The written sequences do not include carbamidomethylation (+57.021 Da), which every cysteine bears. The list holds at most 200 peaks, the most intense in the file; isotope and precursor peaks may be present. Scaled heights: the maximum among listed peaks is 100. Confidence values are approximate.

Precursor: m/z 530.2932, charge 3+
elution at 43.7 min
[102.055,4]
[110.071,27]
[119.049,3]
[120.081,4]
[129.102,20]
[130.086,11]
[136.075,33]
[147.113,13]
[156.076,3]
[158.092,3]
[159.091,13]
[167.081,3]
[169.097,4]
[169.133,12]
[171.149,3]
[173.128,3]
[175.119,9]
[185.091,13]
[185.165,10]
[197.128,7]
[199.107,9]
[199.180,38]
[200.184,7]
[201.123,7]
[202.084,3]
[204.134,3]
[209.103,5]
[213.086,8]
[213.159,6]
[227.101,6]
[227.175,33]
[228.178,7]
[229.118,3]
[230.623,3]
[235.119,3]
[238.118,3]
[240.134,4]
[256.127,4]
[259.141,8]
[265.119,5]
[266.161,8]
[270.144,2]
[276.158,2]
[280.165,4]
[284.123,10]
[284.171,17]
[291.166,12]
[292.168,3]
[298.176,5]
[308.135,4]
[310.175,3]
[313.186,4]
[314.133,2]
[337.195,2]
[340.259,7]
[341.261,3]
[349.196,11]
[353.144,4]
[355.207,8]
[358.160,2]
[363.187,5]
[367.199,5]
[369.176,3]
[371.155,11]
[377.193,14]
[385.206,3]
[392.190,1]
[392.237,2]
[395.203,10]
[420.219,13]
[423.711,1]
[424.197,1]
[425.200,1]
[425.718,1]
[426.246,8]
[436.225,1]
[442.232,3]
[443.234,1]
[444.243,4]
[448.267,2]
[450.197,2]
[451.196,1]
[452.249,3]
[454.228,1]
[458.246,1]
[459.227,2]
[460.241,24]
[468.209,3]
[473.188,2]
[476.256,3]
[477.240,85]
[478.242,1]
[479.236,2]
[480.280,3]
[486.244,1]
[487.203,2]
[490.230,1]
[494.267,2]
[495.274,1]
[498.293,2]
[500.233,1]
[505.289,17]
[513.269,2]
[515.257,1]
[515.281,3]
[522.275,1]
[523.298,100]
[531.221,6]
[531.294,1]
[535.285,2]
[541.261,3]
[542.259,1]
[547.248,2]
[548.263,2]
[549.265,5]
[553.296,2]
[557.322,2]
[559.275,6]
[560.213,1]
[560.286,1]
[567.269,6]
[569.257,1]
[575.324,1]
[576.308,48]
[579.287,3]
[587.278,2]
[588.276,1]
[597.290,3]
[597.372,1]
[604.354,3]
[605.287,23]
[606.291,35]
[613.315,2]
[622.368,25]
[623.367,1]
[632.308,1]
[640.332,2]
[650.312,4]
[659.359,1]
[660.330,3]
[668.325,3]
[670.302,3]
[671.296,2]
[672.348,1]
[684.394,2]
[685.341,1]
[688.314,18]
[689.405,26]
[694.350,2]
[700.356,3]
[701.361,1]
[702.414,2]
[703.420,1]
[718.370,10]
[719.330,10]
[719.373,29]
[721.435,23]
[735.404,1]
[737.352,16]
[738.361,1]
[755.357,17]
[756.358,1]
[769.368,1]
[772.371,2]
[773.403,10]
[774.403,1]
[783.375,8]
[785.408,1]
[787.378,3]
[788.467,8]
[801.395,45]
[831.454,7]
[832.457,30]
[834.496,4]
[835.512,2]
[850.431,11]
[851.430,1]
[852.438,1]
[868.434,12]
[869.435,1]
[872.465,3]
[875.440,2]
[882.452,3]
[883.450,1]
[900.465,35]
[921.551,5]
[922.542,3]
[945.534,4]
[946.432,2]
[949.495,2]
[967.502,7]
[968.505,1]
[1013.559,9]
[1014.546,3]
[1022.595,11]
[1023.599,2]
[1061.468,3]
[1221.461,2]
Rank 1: DPASPVTSLVVPAAHK, 0.98
Chemical formula: C71H117N19O22; Theoretical neutral mass: 1587.8621 Da; Error: -2.7 ppm; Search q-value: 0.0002; Protein: Nascent polypeptide-associated complex subunit alpha, muscle-specific form (Naca, P70670); Order taken from the database: D1-P2
Peak assignments: 147.113 [y1], 284.171 [y2], 355.207 [y3], 426.246 [y4], 523.298 [y5], 622.368 [y6], 721.435 [y7], 921.551 [y9], 1022.595 [y10], 213.086 [b2], 284.123 [b3], 371.155 [b4], 468.209 [b5], 567.269 [b6], 668.325 [b7], 755.357 [b8], 868.434 [b9], 967.502 [b10], 129.102 [y1-H2O], 130.086 [y1-NH3], 266.161 [y2-H2O], 337.195 [y3-H2O], 353.144 [b4-H2O], 450.197 [b5-H2O], 549.265 [b6-H2O], 650.312 [b7-H2O], 737.352 [b8-H2O], 850.431 [b9-H2O], 949.495 [b10-H2O], 185.091 [a2], 256.127 [a3], 640.332 [a7], 240.134 [PAA internal], 280.165 [PVT-H2O internal], 298.176 [PVT internal], 377.193 [PAAH internal], 385.206 [SPVT internal], 452.249 [PASPV internal], 498.293 [PVTSL internal], 553.296 [PASPVT internal], 110.071 [imm H], 451.196 [b5-H2O 13C], 623.367 [y6 13C], 738.361 [b8-H2O 13C], 756.358 [b8 13C], 851.430 [b9-H2O 13C], 852.438 [b9-H2O 13C2], 869.435 [b9 13C], 968.505 [b10 13C], 1023.599 [y10 13C]

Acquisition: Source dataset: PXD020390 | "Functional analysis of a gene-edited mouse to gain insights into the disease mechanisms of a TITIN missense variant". Organism: Mus musculus. Conditions of this sample: material: heart. The digesting enzyme was trypsin. Measurements were performed with Q Exactive as the instrument.